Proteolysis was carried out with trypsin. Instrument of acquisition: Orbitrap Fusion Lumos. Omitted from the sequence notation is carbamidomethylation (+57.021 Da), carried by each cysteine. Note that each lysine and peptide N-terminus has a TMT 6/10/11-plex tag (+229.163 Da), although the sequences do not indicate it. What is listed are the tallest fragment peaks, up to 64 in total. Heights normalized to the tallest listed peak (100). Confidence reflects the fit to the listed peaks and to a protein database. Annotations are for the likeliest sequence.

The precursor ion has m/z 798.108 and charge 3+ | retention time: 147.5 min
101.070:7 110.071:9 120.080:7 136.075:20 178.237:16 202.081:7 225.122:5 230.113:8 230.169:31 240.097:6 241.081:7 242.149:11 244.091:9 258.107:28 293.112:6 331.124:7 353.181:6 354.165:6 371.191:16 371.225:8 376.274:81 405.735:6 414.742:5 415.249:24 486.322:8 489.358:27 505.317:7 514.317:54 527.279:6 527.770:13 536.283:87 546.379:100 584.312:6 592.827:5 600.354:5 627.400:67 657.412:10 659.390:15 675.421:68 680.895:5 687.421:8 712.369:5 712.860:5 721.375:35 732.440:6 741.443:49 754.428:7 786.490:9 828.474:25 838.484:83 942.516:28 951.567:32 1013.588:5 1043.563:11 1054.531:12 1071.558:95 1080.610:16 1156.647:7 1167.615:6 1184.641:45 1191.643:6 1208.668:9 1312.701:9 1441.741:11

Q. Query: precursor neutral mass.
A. Applying (m/z − 1.00728) × 3 yields 2391.302 Da.

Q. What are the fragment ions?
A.
immonium Q: 101.07
immonium Y: 136.08
int(NS): 202.08
int(QE-28): 230.11
tag ion: 230.17
int(QE-18): 240.10
int(LQ): 242.15
int(NE): 244.09
int(QE): 258.11
int(YE): 293.11
int(SNE): 331.12
int(ELQ-18): 353.18
int(ELQ): 371.19
y1: 376.27
b2: 415.25
a3: 486.32
y2: 489.36
b3: 514.32
y3: 546.38
b4: 627.40
y4-18: 657.41
y4: 675.42
b5: 741.44
b6: 828.47
y5: 838.48
b7: 942.52
y6: 951.57
a8: 1043.56
b8-17: 1054.53
b8: 1071.56
y7: 1080.61
a9: 1156.65
b9-17: 1167.62
b9: 1184.64
y8-17: 1191.64
y8: 1208.67
b10: 1312.70
b11: 1441.74

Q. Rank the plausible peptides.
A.
1. GQVLNSNELQELYEGLK (0.99)

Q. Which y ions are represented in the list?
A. y1, y2, y3, y4, y5, y6, y7 and y8.

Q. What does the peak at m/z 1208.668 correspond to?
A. m/z 1208.668 corresponds to y8, i.e. the last 8 residues (QELYEGLK), charge 1+.

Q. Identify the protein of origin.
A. Pyridoxal kinase (PDXK, A0ABI7XNQ4), residues 54 to 70.

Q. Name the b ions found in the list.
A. b2, b3, b4, b5, b6, b7, b8, b9, b10 and b11.